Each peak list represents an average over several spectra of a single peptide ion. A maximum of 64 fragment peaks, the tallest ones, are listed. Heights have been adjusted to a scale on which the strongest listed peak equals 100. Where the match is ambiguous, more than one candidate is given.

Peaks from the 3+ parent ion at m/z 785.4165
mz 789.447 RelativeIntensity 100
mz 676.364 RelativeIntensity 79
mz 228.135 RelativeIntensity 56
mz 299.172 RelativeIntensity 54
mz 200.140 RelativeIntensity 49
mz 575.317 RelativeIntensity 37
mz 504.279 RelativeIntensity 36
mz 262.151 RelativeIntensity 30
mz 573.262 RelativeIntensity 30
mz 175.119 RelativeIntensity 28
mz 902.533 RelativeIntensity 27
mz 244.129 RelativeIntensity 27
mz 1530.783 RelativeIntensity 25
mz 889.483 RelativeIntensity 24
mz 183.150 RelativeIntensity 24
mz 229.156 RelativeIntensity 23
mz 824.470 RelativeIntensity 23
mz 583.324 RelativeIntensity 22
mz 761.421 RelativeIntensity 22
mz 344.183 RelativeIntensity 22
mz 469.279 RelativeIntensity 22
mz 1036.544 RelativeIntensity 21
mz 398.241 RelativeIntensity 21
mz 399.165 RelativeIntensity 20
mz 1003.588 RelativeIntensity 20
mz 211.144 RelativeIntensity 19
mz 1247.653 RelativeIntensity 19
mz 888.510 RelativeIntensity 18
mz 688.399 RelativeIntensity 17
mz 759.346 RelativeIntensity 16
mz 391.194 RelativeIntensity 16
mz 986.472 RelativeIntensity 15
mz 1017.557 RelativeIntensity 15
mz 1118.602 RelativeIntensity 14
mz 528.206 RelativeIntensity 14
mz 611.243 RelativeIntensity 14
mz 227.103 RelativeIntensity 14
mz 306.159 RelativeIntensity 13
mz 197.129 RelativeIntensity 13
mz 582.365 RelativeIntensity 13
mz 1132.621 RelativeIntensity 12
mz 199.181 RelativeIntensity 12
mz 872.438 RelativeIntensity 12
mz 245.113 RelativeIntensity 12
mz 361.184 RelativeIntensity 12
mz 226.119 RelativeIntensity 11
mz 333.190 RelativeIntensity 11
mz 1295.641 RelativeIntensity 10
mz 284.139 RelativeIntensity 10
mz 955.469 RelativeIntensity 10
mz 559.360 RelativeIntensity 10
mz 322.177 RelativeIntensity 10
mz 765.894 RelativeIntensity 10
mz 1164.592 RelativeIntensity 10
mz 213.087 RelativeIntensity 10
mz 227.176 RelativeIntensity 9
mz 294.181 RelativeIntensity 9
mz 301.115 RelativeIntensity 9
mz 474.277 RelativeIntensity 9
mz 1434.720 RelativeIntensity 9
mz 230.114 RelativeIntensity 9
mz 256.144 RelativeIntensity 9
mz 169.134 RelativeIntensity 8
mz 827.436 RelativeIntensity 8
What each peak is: 175.119: y1+ +R; 262.151: y2+ +S; 391.194: y3+ +E; 504.279: y4+ +L; 575.317: y5+ +A; 676.364: y6+ +T; 789.447: y7+ +L; 902.533: y8+ +I; 1003.588: y9+ +T; 1132.621: y10+ +E; 1247.653: y11+ +D; 1530.783: y13+ +PW; 765.894: y13++; 228.135: b2+ +NI; 299.172: b3+ +A; 398.241: b4+ +V; 469.279: b5+ +A; 582.365: b6+ +L; 824.470: b9+ +GNA; 244.129: y4-NH3++; 200.140: a2+; 199.181: IL-CO internal; 227.176: IL internal; 256.144: PW-CO internal; 284.139: PW internal; 344.183: ETI internal; 399.165: PWD internal; 528.206: PWDE internal
Peptide: NIAVALGNAPWDETILTALESR
Estimated probability: 99%
PTMs: none; Formula: C104H168N28O34; Calculated monoisotopic mass: 2353.2278 Da; Explained intensity: 61%; Cleavages seen: 17 of 21; Source protein: Epoxyqueuosine reductase (queG, P39288); Location: 309-330

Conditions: The sample originates from Escherichia coli. MS/MS fragmentation: HCD.